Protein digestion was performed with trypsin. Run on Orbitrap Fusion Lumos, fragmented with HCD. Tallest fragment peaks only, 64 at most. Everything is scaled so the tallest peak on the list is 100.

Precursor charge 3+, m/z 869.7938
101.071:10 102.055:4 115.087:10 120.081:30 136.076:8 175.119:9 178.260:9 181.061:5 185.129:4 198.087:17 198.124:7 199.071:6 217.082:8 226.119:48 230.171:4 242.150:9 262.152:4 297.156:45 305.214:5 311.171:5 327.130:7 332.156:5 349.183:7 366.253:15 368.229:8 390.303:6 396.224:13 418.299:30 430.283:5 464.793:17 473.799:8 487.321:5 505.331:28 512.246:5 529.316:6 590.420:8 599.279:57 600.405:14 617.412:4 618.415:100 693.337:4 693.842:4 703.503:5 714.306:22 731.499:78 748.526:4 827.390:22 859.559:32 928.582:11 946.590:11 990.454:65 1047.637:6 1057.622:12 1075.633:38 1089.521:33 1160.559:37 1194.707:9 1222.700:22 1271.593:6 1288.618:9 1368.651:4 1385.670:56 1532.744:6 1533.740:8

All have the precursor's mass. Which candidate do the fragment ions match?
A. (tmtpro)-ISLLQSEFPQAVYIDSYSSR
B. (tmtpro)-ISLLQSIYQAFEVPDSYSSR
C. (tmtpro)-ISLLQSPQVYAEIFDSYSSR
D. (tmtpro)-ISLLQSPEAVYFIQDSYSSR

A
Totals of matched b and y ions: 22 for A, 12 for B, 12 for C and 12 for D.

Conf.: 0.99
Interpreted peaks: 101.071 imm Q, 102.055 imm E, 120.081 imm F, 136.076 imm Y, 175.119 y1, 198.124 internal-PQ-CO, 199.071 internal-SE-H2O, 217.082 internal-SE, 226.119 internal-PQ, 242.150 internal-LQ, 262.152 y2, 297.156 internal-PQA, 305.214 cleaved tag, 332.156 y3-NH3, 349.183 y3, 390.303 a1, 396.224 internal-PQAV, 418.299 b1, 487.321 b2-H2O, 505.331 b2, 512.246 y4, 590.420 a3, 599.279 y5, 600.405 b3-H2O, 618.415 b3, 693.337 y12²⁺, 693.842 y12²⁺ isotope, 703.503 a4, 714.306 y6, 731.499 b4, 827.390 y7, 859.559 b5, 928.582 b6-H2O, 946.590 b6, 990.454 y8, 1047.637 a7, 1057.622 b7-H2O, 1075.633 b7, 1089.521 y9, 1160.559 y10, 1194.707 a8, 1222.700 b8, 1271.593 y11-NH3, 1288.618 y11, 1368.651 y12-NH3, 1385.670 y12, 1532.744 y13, 1533.740 y13 isotope